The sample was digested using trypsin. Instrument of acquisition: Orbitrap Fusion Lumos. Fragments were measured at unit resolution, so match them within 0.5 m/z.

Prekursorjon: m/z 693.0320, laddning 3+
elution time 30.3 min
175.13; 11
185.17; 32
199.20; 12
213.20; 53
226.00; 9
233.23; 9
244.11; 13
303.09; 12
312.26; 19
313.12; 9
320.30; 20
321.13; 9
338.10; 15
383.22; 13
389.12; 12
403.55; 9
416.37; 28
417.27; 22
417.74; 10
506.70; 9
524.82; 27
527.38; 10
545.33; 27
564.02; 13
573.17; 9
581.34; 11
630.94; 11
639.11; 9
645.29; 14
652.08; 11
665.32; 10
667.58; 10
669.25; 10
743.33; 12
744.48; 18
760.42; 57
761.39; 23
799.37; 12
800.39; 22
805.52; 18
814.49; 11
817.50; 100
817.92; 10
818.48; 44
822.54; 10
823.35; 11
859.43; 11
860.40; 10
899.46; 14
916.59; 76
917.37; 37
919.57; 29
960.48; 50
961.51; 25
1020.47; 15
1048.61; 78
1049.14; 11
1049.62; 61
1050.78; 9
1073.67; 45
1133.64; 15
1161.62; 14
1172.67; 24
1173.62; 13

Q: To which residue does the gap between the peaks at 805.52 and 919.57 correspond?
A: Here the gap is 114.05, a match for asparagine (N) with its residue mass of 114.04.

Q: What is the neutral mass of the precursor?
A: 2076.074 Da, i.e. (m/z − 1.00728) × 3.

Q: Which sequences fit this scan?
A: YRPQFINEIVGNTEAVAR
Chance of being right: 0.99

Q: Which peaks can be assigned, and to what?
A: 175.13 (y(1)) | 320.30 (b(2)) | 403.55 (b(6)²⁺) | 416.37 (y(4)) | 524.82 (b(8)²⁺) | 527.38 (b(4)-H2O or y(5)-H2O) | 545.33 (b(4) or y(5)) | 581.34 (b(9)²⁺) | 630.94 (b(10)²⁺) | 760.42 (y(7)) | 761.39 (y(7) 13C) | 805.52 (b(6)) | 817.50 (y(8)) | 916.59 (y(9) or b(16)²⁺) | 919.57 (b(7)) | 1048.61 (b(8)) | 1161.62 (b(9))

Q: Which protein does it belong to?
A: Replication factor C subunit 2 (CHLRE_07g337150v5, A8JCG5), residues 29 to 46.

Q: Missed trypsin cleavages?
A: Missed sites: 0.